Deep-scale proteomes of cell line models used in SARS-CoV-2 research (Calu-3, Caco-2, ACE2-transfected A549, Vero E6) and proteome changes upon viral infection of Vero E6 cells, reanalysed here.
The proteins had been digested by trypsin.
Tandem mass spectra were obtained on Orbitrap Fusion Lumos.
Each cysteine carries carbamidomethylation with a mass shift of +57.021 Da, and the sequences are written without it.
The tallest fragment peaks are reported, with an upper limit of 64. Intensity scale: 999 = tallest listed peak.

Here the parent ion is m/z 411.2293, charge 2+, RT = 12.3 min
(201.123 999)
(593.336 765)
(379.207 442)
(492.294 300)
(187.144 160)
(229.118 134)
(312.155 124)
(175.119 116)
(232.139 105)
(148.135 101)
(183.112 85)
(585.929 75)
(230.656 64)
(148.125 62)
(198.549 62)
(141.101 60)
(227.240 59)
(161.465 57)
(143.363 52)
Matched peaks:
mz,ion
175.12,y1 +R
232.14,y2 +G
379.21,y3 +F
492.29,y4 +L
593.34,y5 +T
229.12,b2 +DL
312.16,b3-H2O
201.12,a2
Candidate: DLTLFGR
Probability correct: 0.98
PTMs: none; Formula: C37H60N10O11; Matched intensity: 78%; Backbone bonds with an ion: 5 of 6; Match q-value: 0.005; Neutral mass: 820.444 Da; Residues whose order the peaks leave open: D1-L2